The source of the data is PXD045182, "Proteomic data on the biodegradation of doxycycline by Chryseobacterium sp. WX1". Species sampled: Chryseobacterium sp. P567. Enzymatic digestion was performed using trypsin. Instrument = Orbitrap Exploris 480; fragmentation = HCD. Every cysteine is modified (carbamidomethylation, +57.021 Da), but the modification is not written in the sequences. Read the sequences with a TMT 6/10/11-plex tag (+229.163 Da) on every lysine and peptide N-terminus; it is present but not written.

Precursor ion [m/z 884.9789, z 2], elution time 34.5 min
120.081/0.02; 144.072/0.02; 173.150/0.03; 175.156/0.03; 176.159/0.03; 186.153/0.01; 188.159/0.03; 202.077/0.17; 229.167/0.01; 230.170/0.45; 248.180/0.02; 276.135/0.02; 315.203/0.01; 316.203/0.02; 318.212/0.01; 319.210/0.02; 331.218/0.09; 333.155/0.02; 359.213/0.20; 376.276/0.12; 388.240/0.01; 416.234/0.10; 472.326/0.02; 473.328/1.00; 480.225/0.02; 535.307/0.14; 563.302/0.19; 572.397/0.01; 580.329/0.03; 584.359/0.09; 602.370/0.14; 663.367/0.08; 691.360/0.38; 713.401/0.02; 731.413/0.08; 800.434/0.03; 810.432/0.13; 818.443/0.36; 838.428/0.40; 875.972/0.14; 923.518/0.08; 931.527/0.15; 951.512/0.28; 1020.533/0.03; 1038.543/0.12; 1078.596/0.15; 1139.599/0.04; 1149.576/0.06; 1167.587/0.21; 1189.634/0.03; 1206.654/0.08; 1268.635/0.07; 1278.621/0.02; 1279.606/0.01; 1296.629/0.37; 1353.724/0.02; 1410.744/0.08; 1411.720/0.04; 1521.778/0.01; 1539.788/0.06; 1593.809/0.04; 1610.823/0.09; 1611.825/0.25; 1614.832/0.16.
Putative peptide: EGFQFISEEPK (prob. 0.99)
Modified residues: only the fixed ones | Molecular formula: C76[13C]8H127N15[15N]2O24 | Calculated mass: 1767.9449 Da | Share of listed intensity explained: 84% | Bonds covered: 10 of 10 | Measured neutral mass: 1767.943 Da | Order not shown by the fragments: none
Ion assignments: 376.28 [y1] | 473.33 [y2] | 602.37 [y3] | 731.41 [y4] | 818.44 [y5] | 931.53 [y6] | 1078.60 [y7] | 1206.65 [y8] | 1353.72 [y9] | 1410.74 [y10] | 359.21 [b1] | 416.23 [b2] | 563.30 [b3] | 691.36 [b4] | 838.43 [b5] | 951.51 [b6] | 1038.54 [b7] | 1167.59 [b8] | 1296.63 [b9] | 584.36 [y3-H2O] | 713.40 [y4-H2O] | 800.43 [y5-H2O] | 1189.63 [y8-NH3] | 1020.53 [b7-H2O] | 1149.58 [b8-H2O] | 1278.62 [b9-H2O] | 1279.61 [b9-NH3] | 331.22 [a1] | 388.24 [a2] | 535.31 [a3] | 663.37 [a4] | 810.43 [a5] | 923.52 [a6] | 1139.60 [a8] | 1268.64 [a9] | 875.97 [precursor-H2O++] | 276.14 [internal FQ] | 333.16 [internal GFQ] | 480.23 [internal GFQF] | 120.08 [immonium F] | 230.17 [cleaved tag]